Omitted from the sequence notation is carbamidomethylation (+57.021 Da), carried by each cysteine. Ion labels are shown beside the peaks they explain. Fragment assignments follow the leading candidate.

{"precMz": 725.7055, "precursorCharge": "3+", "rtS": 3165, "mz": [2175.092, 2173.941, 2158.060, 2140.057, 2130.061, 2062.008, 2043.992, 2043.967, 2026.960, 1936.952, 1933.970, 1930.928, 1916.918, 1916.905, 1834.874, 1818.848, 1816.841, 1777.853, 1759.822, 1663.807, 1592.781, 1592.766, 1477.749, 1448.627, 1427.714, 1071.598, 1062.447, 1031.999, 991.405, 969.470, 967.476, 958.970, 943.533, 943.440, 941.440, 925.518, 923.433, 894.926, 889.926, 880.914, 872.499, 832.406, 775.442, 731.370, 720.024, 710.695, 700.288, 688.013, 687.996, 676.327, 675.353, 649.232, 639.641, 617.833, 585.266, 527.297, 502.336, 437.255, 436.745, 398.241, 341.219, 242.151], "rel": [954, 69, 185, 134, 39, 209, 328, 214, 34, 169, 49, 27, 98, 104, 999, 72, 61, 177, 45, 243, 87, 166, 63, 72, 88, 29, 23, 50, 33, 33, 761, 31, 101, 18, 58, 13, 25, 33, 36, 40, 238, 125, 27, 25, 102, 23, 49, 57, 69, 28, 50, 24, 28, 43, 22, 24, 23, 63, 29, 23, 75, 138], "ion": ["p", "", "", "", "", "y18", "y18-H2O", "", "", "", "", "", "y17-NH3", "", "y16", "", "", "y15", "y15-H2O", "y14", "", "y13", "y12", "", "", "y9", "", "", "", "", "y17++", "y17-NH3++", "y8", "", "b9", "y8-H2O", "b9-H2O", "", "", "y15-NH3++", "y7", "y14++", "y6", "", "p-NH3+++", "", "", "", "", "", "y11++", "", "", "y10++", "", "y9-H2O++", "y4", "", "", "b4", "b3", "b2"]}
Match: IQVGNADQDYQAPSWKQVK
Conf.: confident
Other possibilities: none found
Chemical formula: C96H147N27O31 | Monoisotopic mass: 2174.0756 Da | Precursor error: +8.7 ppm | Intensity explained: 72% | Backbone bonds with an ion: 14 of 18 | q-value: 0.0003 | Observed mass: 2174.095 Da | Order not fixed by the main ion series: S14-W15, K16-K19

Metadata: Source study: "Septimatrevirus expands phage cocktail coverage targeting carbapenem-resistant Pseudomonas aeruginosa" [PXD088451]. Digested with trypsin. The instrument was timsTOF HT.